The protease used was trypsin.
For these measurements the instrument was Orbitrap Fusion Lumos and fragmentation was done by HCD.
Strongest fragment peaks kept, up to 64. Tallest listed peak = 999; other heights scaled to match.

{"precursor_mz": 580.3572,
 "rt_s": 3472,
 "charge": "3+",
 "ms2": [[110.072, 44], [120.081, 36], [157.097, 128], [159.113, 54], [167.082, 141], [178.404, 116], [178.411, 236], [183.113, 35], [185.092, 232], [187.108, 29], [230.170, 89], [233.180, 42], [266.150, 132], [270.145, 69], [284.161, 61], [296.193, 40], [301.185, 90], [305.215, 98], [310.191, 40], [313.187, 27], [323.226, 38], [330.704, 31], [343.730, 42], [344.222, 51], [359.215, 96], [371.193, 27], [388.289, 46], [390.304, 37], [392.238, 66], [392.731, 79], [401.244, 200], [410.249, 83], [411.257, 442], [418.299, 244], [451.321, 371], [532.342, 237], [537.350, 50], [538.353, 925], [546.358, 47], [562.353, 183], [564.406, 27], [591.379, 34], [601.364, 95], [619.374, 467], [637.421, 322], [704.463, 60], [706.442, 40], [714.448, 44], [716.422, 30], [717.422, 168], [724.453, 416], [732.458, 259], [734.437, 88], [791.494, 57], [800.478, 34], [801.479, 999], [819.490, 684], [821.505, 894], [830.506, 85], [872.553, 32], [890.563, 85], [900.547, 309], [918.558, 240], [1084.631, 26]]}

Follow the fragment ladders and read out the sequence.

The neutral mass calculated from the precursor m/z 580.3572 and charge 3+ is 1738.050 Da.

From a start of water plus a proton (19.018), the y ions read from the C-terminal end:
y1 451.321: +432.303 = K(+304.21)
y2 538.353: +87.032 = S
y3 637.421: +99.068 = V
y4 724.453: +87.032 = S
y5 821.505: +97.052 = P
Beyond the last y ion, up to the whole peptide (MH+): 917.55 = residues not identified by this step

b series, reading in from the N-terminus, initial value a proton (1.007):
b1 418.299: +417.292 = L/I with the terminal +304.21
b2 532.342: +114.043 = N
b3 619.374: +87.032 = S
b4 732.458: +113.084 = L/I
b5 819.490: +87.032 = S
b6 918.558: +99.068 = V

The peptide assignment is [TMTpro]-LNSLSVPSVSK[TMTpro], for which the calculated mass is 1738.049 Da. The mass differences alone cannot distinguish L from I.

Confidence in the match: 99%
Ions assigned:
* 451.321 = y1
* 538.353 = y2
* 637.421 = y3
* 724.453 = y4
* 821.505 = y5
* 411.257 = y5(2+)
* 418.299 = b1
* 532.342 = b2
* 619.374 = b3
* 732.458 = b4
* 819.490 = b5
* 918.558 = b6
* 706.442 = y4-18
* 601.364 = b3-18
* 714.448 = b4-18
* 801.479 = b5-18
* 900.547 = b6-18
* 1084.631 = b8-18
* 390.304 = a1
* 591.379 = a3
* 704.463 = a4
* 791.494 = a5
* 890.563 = a6
* 157.097 = PS-28 internal
* 159.113 = SV-28 internal
* 167.082 = PS-18 internal
* 185.092 = PS internal
* 187.108 = SV internal
* 266.150 = SVP-18 internal
* 284.161 = SVP internal
* 371.193 = SVPS internal
* 305.215 = tag ion